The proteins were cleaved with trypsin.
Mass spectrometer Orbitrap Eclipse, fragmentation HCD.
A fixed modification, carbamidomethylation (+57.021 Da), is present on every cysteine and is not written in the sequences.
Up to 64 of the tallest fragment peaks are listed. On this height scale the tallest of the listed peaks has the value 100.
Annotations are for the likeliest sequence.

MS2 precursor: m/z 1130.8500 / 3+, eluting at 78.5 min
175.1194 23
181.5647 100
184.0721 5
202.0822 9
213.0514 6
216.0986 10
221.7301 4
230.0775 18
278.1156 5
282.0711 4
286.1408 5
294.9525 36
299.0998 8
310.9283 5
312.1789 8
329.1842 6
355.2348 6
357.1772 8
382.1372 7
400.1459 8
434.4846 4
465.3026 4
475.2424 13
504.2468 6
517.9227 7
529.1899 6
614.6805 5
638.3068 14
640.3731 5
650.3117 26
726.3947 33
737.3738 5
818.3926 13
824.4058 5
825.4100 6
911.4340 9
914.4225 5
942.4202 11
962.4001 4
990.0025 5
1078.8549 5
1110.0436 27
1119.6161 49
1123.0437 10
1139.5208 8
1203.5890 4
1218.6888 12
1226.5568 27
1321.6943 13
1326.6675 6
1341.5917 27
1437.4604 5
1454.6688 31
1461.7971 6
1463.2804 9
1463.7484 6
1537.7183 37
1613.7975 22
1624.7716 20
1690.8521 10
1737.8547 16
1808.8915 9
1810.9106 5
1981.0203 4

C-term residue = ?
Arginine, symbol R.

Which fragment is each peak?
175.1194 (y1+); 202.0822 (a2+); 213.0514 (b2-NH3+); 230.0775 (b2+); 299.0998 (b3-H2O+); 312.1789 (y2+); 355.2348 (int. K[Acetyl]AL); 357.1772 (int. DK[Acetyl]A); 400.1459 (b4-H2O+); 475.2424 (y3+); 504.2468 (int. FDK[Acetyl]A); 529.1899 (b5-H2O+); 638.3068 (y4+); 737.3738 (y5+); 824.4058 (y6+); 825.4100 (y6+ 13C); 911.4340 (y7+); 990.0025 (y16++); 1139.5208 (y9+); 1226.5568 (y10+); 1341.5917 (y11+); 1454.6688 (y12+); 1537.7183 (y24++); 1624.7716 (y13+); 1737.8547 (y14+); 1808.8915 (y15+)

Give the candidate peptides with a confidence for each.
NDSTEYYNYFDK[Acetyl]ALK[Acetyl]LDSNNSSVYYHR (prob. 0.90)